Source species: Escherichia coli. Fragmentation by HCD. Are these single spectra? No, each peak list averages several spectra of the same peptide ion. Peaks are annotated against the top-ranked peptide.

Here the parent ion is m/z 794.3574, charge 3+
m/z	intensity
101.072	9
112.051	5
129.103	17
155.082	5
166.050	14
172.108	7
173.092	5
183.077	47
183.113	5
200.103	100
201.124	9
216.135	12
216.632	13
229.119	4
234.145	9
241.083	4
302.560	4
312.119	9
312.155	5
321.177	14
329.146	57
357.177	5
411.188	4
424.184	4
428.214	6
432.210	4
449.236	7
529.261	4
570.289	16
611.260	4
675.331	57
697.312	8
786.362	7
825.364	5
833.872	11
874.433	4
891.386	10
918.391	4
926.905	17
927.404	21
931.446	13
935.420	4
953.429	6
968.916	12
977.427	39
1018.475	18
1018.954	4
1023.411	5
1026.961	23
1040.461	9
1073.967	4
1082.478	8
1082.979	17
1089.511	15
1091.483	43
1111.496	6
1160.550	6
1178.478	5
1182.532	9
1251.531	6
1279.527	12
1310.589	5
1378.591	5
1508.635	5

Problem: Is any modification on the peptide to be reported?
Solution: Yes. Present: a sodium ion in place of a proton on D7.

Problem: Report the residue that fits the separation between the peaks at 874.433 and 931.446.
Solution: The gap equals 57.013 and corresponds to glycine (G), which has a residue mass of 57.021.

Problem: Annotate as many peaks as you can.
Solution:
mz,ion
200.103,b2
329.146,b3
675.331,y6
183.077,b2-NH3
1091.483,y21^2+
977.427,y19^2+
1026.961,y20^2+
927.404,y18^2+ iso1
1018.475,y10
1082.979,y21-NH3^2+
926.905,y18^2+
570.289,PEQSK internal
1089.511,y11
321.177,y3
931.446,y9
968.916,y19-NH3^2+
216.135,y2-H2O
891.386,y17^2+
312.119,b3-NH3
201.124,VT internal
101.072,imm Q
234.145,y2
1082.478,y21-H2O^2+
172.108,a2
449.236,y4
786.362,y7-NH3
428.214,b4
1160.550,y12
155.082,TA-H2O internal
357.177,QEV internal
183.113,VT-H2O internal
173.092,TA internal
918.391,y18-NH3^2+
229.119,EV internal
411.188,b4-NH3
529.261,b5
432.210,y4-NH3
874.433,y8

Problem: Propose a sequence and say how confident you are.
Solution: AQEVTADNNQQAASGAQPEQSKS, carrying a sodium ion in place of a proton (+21.982 Da) at an undetermined site (99%)

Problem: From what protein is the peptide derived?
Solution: Multidrug efflux pump subunit AcrA (acrA, P0AE06), residues 375 to 397.

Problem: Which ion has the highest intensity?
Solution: The ion b2 gives the peak at m/z 200.103; it corresponds to the first 2 residues (AQ), charge 1+.

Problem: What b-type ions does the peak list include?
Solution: b2, b3, b4 and b5.